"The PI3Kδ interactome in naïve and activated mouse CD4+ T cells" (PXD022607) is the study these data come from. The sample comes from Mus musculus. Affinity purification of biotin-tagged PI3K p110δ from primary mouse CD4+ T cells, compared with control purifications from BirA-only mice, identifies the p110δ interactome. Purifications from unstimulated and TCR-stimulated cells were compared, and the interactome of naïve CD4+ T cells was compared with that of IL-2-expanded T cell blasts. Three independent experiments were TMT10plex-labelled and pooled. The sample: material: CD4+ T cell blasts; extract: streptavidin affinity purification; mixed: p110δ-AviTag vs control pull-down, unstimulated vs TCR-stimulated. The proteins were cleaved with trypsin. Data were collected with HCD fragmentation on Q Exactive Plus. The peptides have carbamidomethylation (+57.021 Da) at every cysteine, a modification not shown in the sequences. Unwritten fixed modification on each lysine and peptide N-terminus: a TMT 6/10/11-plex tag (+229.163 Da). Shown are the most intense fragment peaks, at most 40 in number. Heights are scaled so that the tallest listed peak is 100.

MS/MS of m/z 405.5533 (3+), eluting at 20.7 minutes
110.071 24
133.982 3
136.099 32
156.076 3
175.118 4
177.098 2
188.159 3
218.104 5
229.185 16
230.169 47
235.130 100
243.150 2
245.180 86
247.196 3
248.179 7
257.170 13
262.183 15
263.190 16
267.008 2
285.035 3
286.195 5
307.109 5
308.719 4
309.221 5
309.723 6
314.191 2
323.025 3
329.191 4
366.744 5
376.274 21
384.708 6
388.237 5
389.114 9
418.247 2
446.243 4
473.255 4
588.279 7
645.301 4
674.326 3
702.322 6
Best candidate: GEGDGGHK 99%
Chemical formula: C45[13C]8H85N13[15N]2O17
Calculated mass: 1213.6457 Da
Mass error: -6.3 ppm
Intensity explained: 27%
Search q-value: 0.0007
From protein: Chromodomain helicase DNA binding protein 3 (Chd3, B1AR17)
Protein's organism: Mus musculus
Precursor neutral mass: 1213.638 Da
What each peak is: y1 376.274 | y2²⁺ 257.170 | y4²⁺ 314.191 | b3 473.255 | b4 588.279 | b5 645.301 | b6 702.322 | a2 388.237 | a6 674.326 | imm H 110.071 | intact tag 230.169